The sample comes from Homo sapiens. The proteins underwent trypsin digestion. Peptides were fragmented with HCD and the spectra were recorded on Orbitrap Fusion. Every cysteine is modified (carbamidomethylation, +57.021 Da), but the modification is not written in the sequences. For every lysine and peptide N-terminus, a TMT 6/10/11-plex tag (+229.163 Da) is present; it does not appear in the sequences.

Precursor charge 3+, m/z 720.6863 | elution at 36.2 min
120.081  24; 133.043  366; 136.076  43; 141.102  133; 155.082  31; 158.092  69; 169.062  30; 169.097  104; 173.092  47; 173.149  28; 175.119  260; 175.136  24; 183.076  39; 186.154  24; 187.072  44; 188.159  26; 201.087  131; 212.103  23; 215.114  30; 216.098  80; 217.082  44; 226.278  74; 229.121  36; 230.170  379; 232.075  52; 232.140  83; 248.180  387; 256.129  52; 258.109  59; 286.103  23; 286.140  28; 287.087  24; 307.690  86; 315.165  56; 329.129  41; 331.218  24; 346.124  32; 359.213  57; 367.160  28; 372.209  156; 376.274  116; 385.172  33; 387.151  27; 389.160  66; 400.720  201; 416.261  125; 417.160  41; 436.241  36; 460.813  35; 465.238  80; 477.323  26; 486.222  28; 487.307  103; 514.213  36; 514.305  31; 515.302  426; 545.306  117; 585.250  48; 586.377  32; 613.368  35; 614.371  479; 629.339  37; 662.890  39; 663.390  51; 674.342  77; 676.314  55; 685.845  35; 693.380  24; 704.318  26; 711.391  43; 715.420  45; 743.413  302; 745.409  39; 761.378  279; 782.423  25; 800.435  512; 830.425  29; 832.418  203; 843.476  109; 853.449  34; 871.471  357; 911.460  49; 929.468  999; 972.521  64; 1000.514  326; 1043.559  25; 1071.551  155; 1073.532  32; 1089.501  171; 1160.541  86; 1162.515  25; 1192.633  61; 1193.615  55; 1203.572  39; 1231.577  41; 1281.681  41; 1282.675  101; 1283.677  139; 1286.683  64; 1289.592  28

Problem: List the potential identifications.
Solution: EGVVEGAEACPASEEALGR, 99%

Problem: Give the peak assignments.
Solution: 175.119 is y1, 232.140 is y2, 416.261 is y4, 545.306 is y5, 674.342 is y6, 761.378 is y7, 832.418 is y8, 929.468 is y9, 465.238 is y9++, 1089.501 is y10, 1160.541 is y11, 359.213 is b1, 515.302 is b3, 614.371 is b4, 743.413 is b5, 800.435 is b6, 871.471 is b7, 1000.514 is b8, 1071.551 is b9, 1231.577 is b10, 158.092 is y1-NH3, 215.114 is y2-NH3, 911.460 is y9-H2O, 782.423 is b6-H2O, 331.218 is a1, 487.307 is a3, 586.377 is a4, 715.420 is a5, 843.476 is a7, 972.521 is a8, 1043.559 is a9, 141.102 is internal-PA-CO, 169.062 is internal-EG-H2O, 169.097 is internal-PA, 173.092 is internal-AE-CO, 183.076 is internal-AE-H2O, 187.072 is internal-EG, 201.087 is internal-AE, 217.082 is internal-SE, 232.075 is internal-AC, 256.129 is internal-PAS, 258.109 is internal-EGA, 286.140 is internal-VEG, 329.129 is internal-ACP, 346.124 is internal-SEE, 385.172 is internal-PASE, 387.151 is internal-EGAE, 417.160 is internal-ASEE, 514.213 is internal-PASEE, 585.250 is internal-PASEEA, 133.043 is imm C(cam), 230.170 is intact tag